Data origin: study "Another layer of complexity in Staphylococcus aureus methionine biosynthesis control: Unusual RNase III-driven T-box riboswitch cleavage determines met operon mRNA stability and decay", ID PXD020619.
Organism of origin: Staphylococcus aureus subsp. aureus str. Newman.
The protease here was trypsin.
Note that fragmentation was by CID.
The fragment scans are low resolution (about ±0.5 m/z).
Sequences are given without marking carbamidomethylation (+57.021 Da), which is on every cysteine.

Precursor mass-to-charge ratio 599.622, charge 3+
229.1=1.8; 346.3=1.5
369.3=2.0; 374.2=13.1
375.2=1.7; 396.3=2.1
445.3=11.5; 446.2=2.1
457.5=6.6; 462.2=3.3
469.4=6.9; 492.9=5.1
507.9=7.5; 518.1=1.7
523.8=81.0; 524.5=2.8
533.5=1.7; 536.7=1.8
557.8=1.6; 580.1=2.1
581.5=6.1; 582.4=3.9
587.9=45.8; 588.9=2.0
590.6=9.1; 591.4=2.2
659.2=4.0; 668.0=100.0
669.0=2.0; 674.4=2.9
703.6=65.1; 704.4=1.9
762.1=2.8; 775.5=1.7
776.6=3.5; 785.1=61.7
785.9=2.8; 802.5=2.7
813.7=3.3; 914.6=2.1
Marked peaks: 776.6 = y8, 457.5 = y9 2+, 507.9 = y10 2+, 587.9 = y11 2+, 668.0 = y12 2+, 703.6 = y13 2+, 785.1 = y14 2+, 523.8 = y14 3+, 374.2 = b3-H2O, 445.3 = b4-H2O, 375.2 = b3-H2O M+1, 446.2 = b4-H2O M+1
Shortlist:
#1 EVYACCTHPVLSGPAK(+8.01) - near certain
Mods: a heavy SILAC label on K16
Chemical formula: C71[13C]6H121N19[15N]2O24S2
Bond coverage: 7 of 15
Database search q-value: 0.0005
Source protein: Ribose-phosphate pyrophosphokinase (prs, P65236)
Species: Staphylococcus aureus